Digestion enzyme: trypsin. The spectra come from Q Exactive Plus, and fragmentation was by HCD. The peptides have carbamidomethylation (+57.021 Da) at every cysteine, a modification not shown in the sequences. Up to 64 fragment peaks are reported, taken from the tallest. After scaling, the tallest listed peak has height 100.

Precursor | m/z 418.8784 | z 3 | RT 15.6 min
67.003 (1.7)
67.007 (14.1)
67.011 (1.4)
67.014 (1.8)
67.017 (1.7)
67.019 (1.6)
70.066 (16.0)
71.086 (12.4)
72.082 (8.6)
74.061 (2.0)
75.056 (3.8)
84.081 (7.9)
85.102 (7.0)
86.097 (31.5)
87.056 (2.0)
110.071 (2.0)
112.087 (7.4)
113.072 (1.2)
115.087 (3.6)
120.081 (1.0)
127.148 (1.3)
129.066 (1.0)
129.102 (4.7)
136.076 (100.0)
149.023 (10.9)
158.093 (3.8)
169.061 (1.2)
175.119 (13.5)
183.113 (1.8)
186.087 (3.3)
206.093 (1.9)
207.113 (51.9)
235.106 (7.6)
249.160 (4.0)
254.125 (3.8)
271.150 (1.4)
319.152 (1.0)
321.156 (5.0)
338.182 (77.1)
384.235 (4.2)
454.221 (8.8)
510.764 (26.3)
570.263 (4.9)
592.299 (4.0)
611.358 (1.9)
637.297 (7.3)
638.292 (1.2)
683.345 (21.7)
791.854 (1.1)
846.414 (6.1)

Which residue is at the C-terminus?
The residue is arginine (R).

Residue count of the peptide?
10 residues in total.

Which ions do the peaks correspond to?
mz,ion
70.066,imm(P)
86.097,imm(L/I)
87.056,imm(N)
112.087,imm(R-NH3)
136.076,imm(Y)
158.093,y1-NH3
175.119,y1
207.113,a2
235.106,b2
271.150,internal NR
319.152,y5²⁺
321.156,y2-NH3
338.182,y2
384.235,internal LNR
454.221,y7²⁺
510.764,y8²⁺
592.299,y9²⁺
637.297,y5

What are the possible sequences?
AYLNRPSDYR [confident]